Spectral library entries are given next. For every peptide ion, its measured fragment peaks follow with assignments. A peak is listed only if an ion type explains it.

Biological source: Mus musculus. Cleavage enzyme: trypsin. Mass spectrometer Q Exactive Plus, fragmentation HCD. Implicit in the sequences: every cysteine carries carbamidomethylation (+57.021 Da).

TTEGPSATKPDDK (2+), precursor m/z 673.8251
102.06	19	immonium E
129.10	62	y1-H2O
130.09	59	y1-NH3
147.11	50	y1
175.11	63	a2
185.09	81	b2-H2O
203.10	64	b2
262.14	85	y2
314.13	31	b3-H2O
474.22	100	y4
479.74	39	y9^2+
508.26	52	y10^2+
563.77	27	y11-H2O^2+
572.78	31	y11^2+
584.30	40	y5-H2O
602.31	26	y5
623.30	16	y12^2+
703.36	33	y6
774.40	22	y7
861.43	20	y8
958.48	59	y9
1015.50	70	y10
1144.54	35	y11
Match probability: 99%

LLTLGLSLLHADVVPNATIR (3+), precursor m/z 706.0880
173.09	37	int(AT)
175.12	36	y1
187.14	35	int(LT-CO)
199.18	88	a2
215.14	20	int(LT)
227.17	48	b2
310.21	32	b3-H2O
328.22	25	b3
596.82	33	y11^2+
671.38	100	y6
753.42	15	y14^2+
770.45	27	y7
838.48	33	y16^2+
869.52	36	y8
945.54	31	y18^2+
984.54	59	y9
1055.58	84	y10
1192.64	85	y11
1305.72	24	y12
Match probability: 99%

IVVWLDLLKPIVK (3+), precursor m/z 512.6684
129.10	44	y1-H2O
130.09	17	y1-NH3
147.11	23	y1
159.09	36	immonium W
183.15	8	int(PI-CO)
185.16	100	a2
199.18	13	int(LL-CO)
201.12	8	int(LD-CO)
211.14	12	int(PI)
213.16	40	b2
227.17	8	int(LL)
229.12	9	int(LD)
246.18	14	y2
258.16	29	int(VW-CO)
286.15	47	int(VW)
310.21	10	int(PIV)
342.20	18	int(LDL)
415.20	11	int(WLD)
438.31	10	y4-H2O
456.32	65	y4
519.85	14	y9^2+
584.41	17	y5
612.89	21	y10^2+
662.42	10	y11^2+
697.49	18	y6
810.58	16	y7
925.60	45	y8
1038.69	40	y9
Match probability: 99%

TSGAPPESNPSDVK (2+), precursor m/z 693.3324
129.10	14	y1-H2O
130.09	5	y1-NH3
147.11	14	y1
161.09	8	a2
171.08	8	b2-H2O
189.09	10	b2
228.10	30	b3-H2O
246.11	30	b3
246.18	27	y2
289.15	11	a4
299.13	6	b4-H2O
317.14	11	b4
486.73	19	y9^2+
525.23	8	int(PPESN)
535.26	100	y10^2+
545.29	10	y5
746.37	8	y7
824.34	37	b9-NH3
972.46	31	y9
1069.51	61	y10
Match probability: 99%

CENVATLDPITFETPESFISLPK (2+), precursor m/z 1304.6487
244.16	35	y2
290.08	34	b2
404.12	94	b3
444.28	17	y4
475.20	31	a4
486.16	9	b4-NH3
503.19	59	b4
588.30	9	int(PITFE)
658.25	13	b6-NH3
675.28	10	b6
689.35	13	y12-NH3^2+
770.35	14	b7-H2O
771.34	10	b7-NH3
788.36	9	b7
791.47	10	y7
903.38	14	b8
1017.56	53	y9
1118.61	24	y10
1247.65	20	y11
1394.72	20	y12
1495.77	30	y13
1705.90	100	y15
1820.93	39	y16
1934.02	14	y17
2035.06	14	y18
Match probability: 99%